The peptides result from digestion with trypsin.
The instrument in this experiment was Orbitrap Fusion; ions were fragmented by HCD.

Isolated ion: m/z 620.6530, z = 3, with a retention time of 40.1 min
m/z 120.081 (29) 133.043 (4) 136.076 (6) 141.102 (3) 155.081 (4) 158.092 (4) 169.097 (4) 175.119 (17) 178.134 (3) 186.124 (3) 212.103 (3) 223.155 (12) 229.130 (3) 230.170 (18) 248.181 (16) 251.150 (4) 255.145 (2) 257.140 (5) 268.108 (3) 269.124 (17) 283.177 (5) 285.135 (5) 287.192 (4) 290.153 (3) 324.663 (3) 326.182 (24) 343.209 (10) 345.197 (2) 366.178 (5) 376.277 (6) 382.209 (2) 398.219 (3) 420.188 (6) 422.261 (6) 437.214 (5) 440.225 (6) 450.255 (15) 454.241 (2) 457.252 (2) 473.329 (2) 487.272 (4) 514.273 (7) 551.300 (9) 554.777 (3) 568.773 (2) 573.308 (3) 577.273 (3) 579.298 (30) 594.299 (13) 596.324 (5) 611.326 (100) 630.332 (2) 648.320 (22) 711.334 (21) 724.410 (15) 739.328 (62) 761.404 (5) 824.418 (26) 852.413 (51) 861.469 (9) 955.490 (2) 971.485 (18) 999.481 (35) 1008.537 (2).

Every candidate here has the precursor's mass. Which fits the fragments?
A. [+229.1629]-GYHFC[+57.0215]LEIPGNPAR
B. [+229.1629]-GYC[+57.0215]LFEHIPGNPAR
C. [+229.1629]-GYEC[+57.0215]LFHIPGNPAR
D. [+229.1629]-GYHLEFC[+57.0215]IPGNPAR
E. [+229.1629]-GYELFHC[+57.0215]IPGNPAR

C: [+229.1629]-GYEC[+57.0215]LFHIPGNPAR. In terms of matched b and y ions, the counts are 10 for A, 12 for B, 16 for C, 10 for D and 11 for E.

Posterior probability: 0.99
Fragment matches: 120.081 -> F immonium, 133.043 -> C(cam) immonium, 136.076 -> Y immonium, 141.102 -> internal-PA-CO, 155.081 -> internal-PG, 158.092 -> y1-NH3, 169.097 -> internal-PA, 175.119 -> y1, 212.103 -> internal-NP, 223.155 -> internal-HI-CO, 229.130 -> y4++, 230.170 -> cleaved tag, 251.150 -> internal-HI, 257.140 -> internal-FH-CO, 269.124 -> internal-PGN, 285.135 -> internal-FH, 287.192 -> b1, 326.182 -> y3-NH3, 343.209 -> y3, 366.178 -> internal-PGNP, 382.209 -> internal-IPGN, 398.219 -> internal-LFH, 422.261 -> a2, 437.214 -> internal-PGNPA, 440.225 -> y4-NH3, 450.255 -> b2, 457.252 -> y4, 514.273 -> y5, 551.300 -> a3, 568.773 -> b7++, 579.298 -> b3, 594.299 -> y6-NH3, 611.326 -> y6, 711.334 -> a4, 724.410 -> y7, 739.328 -> b4, 824.418 -> a5, 852.413 -> b5, 861.469 -> y8, 971.485 -> a6, 999.481 -> b6, 1008.537 -> y9